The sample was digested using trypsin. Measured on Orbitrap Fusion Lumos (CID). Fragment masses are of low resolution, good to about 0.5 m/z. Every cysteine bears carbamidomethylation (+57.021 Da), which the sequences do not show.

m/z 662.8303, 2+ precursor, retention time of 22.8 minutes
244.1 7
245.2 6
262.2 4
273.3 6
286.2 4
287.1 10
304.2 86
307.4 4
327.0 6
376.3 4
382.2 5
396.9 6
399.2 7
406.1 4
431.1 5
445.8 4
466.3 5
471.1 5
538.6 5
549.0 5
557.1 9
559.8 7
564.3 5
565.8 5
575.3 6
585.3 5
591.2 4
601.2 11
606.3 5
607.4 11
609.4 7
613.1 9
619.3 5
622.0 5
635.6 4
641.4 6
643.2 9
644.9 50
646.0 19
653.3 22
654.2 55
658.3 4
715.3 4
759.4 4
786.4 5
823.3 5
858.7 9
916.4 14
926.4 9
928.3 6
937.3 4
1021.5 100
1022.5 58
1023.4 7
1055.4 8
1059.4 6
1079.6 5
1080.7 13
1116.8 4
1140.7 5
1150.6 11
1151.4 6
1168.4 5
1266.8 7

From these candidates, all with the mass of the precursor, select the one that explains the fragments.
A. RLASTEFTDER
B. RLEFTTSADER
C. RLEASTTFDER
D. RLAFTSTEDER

It's C: RLEASTTFDER. b and y ions matched to peaks: 8 for A, 9 for B, 13 for C and 7 for D.

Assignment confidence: 99%
Fragment annotation:
286.2 y2-H2O
287.1 y2-NH3
304.2 y2
382.2 b3-NH3
399.2 b3
557.1 b5
641.4 b6-NH3
654.2 parent-H2O²⁺
658.3 b6
759.4 b7
926.4 y8
1021.5 b9
1022.5 b9 isotope
1055.4 y9
1150.6 b10
1151.4 b10 isotope